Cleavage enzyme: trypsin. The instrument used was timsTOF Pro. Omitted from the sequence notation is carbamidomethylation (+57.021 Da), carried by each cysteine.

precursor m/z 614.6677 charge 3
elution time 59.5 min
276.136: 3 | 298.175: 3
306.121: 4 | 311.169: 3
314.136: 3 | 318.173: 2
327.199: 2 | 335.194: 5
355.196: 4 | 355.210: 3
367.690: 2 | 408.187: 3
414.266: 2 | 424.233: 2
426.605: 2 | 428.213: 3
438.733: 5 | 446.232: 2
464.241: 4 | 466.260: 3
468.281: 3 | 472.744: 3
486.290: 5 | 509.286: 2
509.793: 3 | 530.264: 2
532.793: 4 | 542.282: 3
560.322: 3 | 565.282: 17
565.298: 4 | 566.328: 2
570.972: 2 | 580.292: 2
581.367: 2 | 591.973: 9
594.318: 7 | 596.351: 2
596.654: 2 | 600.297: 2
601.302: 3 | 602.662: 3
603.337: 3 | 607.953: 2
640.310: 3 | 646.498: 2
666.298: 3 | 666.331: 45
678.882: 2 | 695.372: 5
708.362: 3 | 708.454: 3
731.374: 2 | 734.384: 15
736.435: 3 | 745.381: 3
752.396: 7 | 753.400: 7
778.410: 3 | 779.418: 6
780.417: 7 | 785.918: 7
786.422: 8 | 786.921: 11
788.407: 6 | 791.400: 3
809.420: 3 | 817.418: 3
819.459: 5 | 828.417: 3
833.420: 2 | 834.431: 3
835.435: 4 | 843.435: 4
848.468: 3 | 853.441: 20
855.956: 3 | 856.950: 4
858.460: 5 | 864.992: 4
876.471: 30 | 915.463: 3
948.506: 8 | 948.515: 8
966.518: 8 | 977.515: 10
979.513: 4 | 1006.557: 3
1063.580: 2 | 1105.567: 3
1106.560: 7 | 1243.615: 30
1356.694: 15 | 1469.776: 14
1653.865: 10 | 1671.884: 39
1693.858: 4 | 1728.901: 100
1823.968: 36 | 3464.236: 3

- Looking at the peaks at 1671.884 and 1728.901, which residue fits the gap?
  Between the peaks lies a gap of 57.017, matching glycine (G), for which the residue mass is 57.021.

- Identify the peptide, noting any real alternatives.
  LGTTLIHETPITTETSK (very high)

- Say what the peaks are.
    335.194 y3
  355.196 b4-H2O
  424.233 b8-H2O^2+
  438.733 y8^2+
  446.232 y4-H2O
  464.241 y4
  468.281 b5-H2O
  486.290 b5
  542.282 int PITTE
  565.282 y5
  581.367 b6-H2O
  666.331 y6
  736.435 b7
  779.418 y7
  785.918 y14^2+
  786.422 y14^2+ isotope
  786.921 y14^2+ 2nd isotope
  855.956 y16-H2O^2+
  858.460 y8-H2O
  876.471 y8
  948.515 b9-H2O
  966.518 b9
  977.515 y9
  1063.580 b10
  1106.560 y10
  1243.615 y11
  1356.694 y12
  1469.776 y13
  1653.865 y15-H2O
  1671.884 y15
  1728.901 y16

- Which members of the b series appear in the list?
  b5, b7, b9 and b10.

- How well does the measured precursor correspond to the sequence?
  The calculated m/z is 614.6667, so the error is +1.7 ppm.